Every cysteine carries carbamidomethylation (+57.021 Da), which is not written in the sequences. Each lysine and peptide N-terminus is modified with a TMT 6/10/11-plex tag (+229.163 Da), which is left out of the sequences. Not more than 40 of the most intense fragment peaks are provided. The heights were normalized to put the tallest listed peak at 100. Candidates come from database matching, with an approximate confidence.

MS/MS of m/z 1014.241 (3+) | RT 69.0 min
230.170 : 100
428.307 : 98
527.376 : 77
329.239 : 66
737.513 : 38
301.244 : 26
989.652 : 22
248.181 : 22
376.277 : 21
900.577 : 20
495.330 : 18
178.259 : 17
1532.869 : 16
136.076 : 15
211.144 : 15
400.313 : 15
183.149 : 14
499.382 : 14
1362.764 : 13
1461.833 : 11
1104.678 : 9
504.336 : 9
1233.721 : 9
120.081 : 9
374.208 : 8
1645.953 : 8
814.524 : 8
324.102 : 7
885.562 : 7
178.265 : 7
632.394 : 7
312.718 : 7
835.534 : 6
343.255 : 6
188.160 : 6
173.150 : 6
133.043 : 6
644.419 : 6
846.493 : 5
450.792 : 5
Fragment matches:
m/z 376.277: y1 +K
m/z 504.336: y2 +Q
m/z 632.394: y3 +Q
m/z 989.652: y4 +K
m/z 495.330: y4++
m/z 1104.678: y5 +D
m/z 1233.721: y6 +E
m/z 1362.764: y7 +E
m/z 1461.833: y8 +V
m/z 1532.869: y9 +A
m/z 1645.953: y10 +L
m/z 329.239: b1 +V
m/z 428.307: b2 +V
m/z 527.376: b3 +V
m/z 737.513: b5 +PI
m/z 900.577: b6 +Y
m/z 301.244: a1
m/z 400.313: a2
m/z 499.382: a3
m/z 183.149: PI-CO internal
m/z 211.144: PI internal
m/z 324.102: YC internal
m/z 374.208: PIY internal
m/z 120.081: immonium F
m/z 133.043: immonium C(cam)
m/z 136.076: immonium Y
m/z 230.170: cleaved tag
Shortlist: {"VVVPIYCTSFLAVEEDKQQK": 0.99}
Molecular formula: C130[13C]12H229N28[15N]3O39S
Calculated monoisotopic mass: 3039.6923 Da
Explained intensity: 86%
Cleavages seen: 15 of 19
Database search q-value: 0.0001
Protein: Calcium homeostasis endoplasmic reticulum protein isoform X3 (Cherp, A0A9J7H7E3)
Position in protein: 251-270
Measured neutral mass: 3039.701 Da
Residues whose order the peaks leave open: P4-I5, C7-F10

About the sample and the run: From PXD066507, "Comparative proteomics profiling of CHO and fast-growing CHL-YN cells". Species of origin: Cricetulus griseus. Recorded for this sample: tmt channels: CHO-K1-IgG cells, CHL-YN-IgG cells, lung tissue (triplicates); fraction: 24. Peptides were produced with trypsin as the protease. Instrument and fragmentation method: Orbitrap Fusion Lumos, HCD.